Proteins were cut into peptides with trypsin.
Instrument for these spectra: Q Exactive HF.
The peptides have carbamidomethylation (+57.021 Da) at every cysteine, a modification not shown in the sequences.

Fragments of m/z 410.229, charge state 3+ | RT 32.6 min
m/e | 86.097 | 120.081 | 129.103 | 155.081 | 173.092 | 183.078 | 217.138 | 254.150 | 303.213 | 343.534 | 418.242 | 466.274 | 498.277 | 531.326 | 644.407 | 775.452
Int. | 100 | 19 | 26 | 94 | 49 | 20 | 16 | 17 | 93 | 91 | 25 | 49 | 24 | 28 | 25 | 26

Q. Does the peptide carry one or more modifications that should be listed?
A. The answer is no.

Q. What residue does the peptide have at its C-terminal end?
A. Arginine, symbol R.

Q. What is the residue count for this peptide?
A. A total of 11 residues.

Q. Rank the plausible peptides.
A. EAPGVMLIDKR 99%

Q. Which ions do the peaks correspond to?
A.
86.10 imm(L/I)
155.08 PG internal
173.09 a2
183.08 b2-H2O
254.15 PGV internal
303.21 y2
343.53 y9 3+
418.24 y3
466.27 y8 2+
498.28 PGVML internal
531.33 y4
644.41 y5
775.45 y6